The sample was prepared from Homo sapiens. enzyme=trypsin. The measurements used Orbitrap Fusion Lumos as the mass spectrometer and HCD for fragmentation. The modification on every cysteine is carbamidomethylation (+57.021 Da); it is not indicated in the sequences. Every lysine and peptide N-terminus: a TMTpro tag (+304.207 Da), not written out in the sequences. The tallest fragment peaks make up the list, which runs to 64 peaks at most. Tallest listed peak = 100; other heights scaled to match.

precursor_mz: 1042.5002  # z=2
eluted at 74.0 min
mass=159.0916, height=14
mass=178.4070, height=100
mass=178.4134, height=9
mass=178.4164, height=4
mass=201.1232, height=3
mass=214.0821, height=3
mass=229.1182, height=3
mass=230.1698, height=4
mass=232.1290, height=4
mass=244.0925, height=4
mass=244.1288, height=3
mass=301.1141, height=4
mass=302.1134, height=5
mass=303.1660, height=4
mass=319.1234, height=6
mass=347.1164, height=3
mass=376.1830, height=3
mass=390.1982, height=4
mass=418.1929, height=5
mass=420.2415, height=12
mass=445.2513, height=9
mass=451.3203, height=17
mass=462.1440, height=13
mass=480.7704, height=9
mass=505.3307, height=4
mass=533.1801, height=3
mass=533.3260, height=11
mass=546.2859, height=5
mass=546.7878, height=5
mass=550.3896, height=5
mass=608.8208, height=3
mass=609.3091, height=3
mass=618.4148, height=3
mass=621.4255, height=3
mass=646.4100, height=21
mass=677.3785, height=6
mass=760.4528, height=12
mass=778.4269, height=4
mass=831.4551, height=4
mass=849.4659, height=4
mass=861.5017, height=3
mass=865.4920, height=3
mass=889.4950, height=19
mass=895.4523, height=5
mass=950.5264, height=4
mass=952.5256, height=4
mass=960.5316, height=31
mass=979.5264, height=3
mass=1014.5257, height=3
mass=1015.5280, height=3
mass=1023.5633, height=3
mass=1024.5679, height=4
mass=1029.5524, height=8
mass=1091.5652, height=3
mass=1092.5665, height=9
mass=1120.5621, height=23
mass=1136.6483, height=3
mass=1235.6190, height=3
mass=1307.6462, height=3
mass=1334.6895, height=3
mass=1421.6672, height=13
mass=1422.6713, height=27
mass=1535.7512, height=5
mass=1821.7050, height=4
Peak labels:
232.1290 → y2
376.1830 → y4
420.2415 → b1
533.3260 → b2
646.4100 → b3
760.4528 → b4
889.4950 → b5
960.5316 → b6
1120.5621 → b7
1421.6672 → b9
505.3307 → a2
618.4148 → a3
861.5017 → a5
1092.5665 → a7
244.1288 → internal SGV
319.1234 → internal SSSG
462.1440 → internal CWD
533.1801 → internal ACWD
159.0916 → Imm-W
Best hit: DLINEACWDISSSGVN (very high)
PTMs: only the fixed ones
Formula: C82[13C]7H139N21[15N]2O32S
Calculated monoisotopic mass: 2082.9853 Da
Matched intensity: 39%
Bond coverage: 10 of 15
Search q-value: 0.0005
Protein: Proliferating cell nuclear antigen (PCNA, P12004)
Residues: 21-36
Observed mass: 2082.986 Da
Cleavage: one end was not made by the enzyme
Stretches of unproven order: W8-D9, I10-S12, S13-G14, V15-N16